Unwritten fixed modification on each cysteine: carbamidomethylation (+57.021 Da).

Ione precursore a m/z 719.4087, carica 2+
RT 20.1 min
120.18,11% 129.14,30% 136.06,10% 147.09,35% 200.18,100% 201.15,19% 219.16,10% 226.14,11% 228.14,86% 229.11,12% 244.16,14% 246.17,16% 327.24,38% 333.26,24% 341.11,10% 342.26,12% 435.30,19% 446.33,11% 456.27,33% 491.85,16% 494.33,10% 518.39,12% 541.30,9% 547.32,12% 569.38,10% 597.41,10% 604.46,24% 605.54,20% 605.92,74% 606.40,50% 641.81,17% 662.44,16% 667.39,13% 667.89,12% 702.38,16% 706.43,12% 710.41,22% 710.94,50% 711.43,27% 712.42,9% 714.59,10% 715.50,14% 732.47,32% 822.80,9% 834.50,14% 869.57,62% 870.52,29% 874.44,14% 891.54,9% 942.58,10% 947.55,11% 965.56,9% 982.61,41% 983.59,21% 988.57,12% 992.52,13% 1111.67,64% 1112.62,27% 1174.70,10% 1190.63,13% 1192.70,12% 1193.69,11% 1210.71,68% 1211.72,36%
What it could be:
  NIVELHQGTISVK (99%)
PTMs: none
Calculated mass: 1436.7987 Da
Bond coverage: 12 of 12
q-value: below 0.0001
Protein: Histidine kinase (Nmar_0189, A9A1W4)
Protein's organism: Nitrosopumilus maritimus
Observed mass: 1436.803 Da
Explained peaks:
147.09  y1
246.17  y2
333.26  y3
446.33  y4
547.32  y5
604.46  y6
732.47  y7
869.57  y8
435.30  y8^2
982.61  y9
491.85  y9^2
1111.67  y10
1210.71  y11
605.92  y11^2
662.44  y12^2
228.14  b2
327.24  b3
456.27  b4
569.38  b5
706.43  b6
834.50  b7
891.54  b8
992.52  b9
1192.70  b11
129.14  y1-H2O
965.56  y9-NH3
874.44  b8-NH3
1174.70  b11-H2O
200.18  a2
541.30  a5
710.41  precursor-H2O^2
870.52  y8 M+1
983.59  y9 M+1
1112.62  y10 M+1
1211.72  y11 M+1

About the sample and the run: In terms of species, the sample is from Nitrosopumilus maritimus SCM1. Sample conditions: strain: SCM1; material: whole cells; medium: trace metal clean medium with 1 mM ammonia. Protease for the digest: trypsin. Note that the instrument was Orbitrap Fusion. Low-resolution MS/MS; allow 0.5 m/z on fragment masses.